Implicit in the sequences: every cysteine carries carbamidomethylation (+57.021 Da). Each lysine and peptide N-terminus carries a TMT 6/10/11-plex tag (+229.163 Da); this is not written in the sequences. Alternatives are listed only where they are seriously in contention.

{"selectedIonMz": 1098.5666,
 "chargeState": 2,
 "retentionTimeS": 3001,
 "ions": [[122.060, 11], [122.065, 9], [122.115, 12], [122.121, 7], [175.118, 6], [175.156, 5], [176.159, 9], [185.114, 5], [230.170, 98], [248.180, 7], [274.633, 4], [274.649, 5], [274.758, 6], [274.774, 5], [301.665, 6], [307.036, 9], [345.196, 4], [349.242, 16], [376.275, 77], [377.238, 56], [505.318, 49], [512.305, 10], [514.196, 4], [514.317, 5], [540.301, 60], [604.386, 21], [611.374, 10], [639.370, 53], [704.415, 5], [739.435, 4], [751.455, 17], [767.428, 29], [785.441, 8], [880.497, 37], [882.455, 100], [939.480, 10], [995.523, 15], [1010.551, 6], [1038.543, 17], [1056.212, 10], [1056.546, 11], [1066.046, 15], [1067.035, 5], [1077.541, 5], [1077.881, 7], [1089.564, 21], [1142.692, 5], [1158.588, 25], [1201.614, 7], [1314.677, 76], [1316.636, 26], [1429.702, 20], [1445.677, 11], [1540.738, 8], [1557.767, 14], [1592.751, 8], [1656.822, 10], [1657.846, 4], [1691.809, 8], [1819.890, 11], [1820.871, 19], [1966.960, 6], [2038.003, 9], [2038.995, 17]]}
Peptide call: FYVQDGVYDEFVEK
Confidence: near certain
Calculated monoisotopic mass: 2195.1192 Da; Precursor error: -0.3 ppm; Explained intensity: 81%; Bonds covered: 13 of 13; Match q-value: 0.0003; Neutral mass: 2195.119 Da
Fragment matches:
b5: 882.455
tag ion: 230.170
y1: 376.275
y9: 1314.677
b2: 540.301
b1: 377.238
b3: 639.370
y2: 505.318
y5: 880.497
b4: 767.428
b9: 1316.636
y7: 1158.588
y3: 604.386
p-H2O++: 1089.564
y10: 1429.702
b13: 1820.871
b7: 1038.543
y4: 751.455
a1: 349.242
y6: 995.523
y11: 1557.767
b10: 1445.677
y13: 1819.890
b6: 939.480
y12: 1656.822
a3: 611.374
a2: 512.305
b11: 1592.751
b12: 1691.809
y11-NH3: 1540.738
b8: 1201.614
a7: 1010.551
a4: 739.435

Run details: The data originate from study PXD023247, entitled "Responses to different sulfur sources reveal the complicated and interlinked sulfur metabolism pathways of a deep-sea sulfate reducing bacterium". Species of origin: Oceanidesulfovibrio marinus. Recorded for this sample: run type: fraction series; strain: CS1; material: cells. The enzyme used for digestion was trypsin. Instrument and fragmentation method: Q Exactive Plus, HCD.